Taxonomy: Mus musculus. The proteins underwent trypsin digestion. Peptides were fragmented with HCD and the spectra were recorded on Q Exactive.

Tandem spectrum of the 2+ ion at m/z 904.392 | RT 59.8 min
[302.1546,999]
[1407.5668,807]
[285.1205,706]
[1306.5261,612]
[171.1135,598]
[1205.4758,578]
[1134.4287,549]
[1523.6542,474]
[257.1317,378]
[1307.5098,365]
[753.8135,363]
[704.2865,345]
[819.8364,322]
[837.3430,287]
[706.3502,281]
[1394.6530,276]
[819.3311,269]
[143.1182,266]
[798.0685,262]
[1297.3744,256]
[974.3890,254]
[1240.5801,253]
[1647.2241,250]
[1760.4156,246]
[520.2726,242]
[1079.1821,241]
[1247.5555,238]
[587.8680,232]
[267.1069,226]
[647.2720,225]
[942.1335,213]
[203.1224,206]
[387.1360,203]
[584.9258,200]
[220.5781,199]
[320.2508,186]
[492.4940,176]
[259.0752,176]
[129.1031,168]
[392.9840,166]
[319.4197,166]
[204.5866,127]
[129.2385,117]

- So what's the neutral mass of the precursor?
  The expression (m/z − 1.00728) × 2 evaluates to 1806.769 Da.

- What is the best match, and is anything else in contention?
  VAMVTTAC(cam)HEFFEHE
Assignment confidence: almost certain, 99%

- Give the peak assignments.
  a(2)+ 143.1182
b(2)+ 171.1135
y(2)-H2O+ 267.1069
y(2)+ 285.1205
b(3)+ 302.1546
y(11)++ 704.2865
y(12)++ 753.8135
y(13)++ 819.3311
y(13)++ M+1 819.8364
y(6)+ 837.3430
y(7)+ 974.3890
y(8)+ 1134.4287
y(9)+ 1205.4758
b(11)+ 1247.5555
y(10)+ 1306.5261
y(11)+ 1407.5668
b(13)+ 1523.6542

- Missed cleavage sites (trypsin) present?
  None were missed.

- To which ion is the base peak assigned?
  The signal at m/z 302.1546 is annotated b(3)+: the first 3 residues (VAM), charge 1+.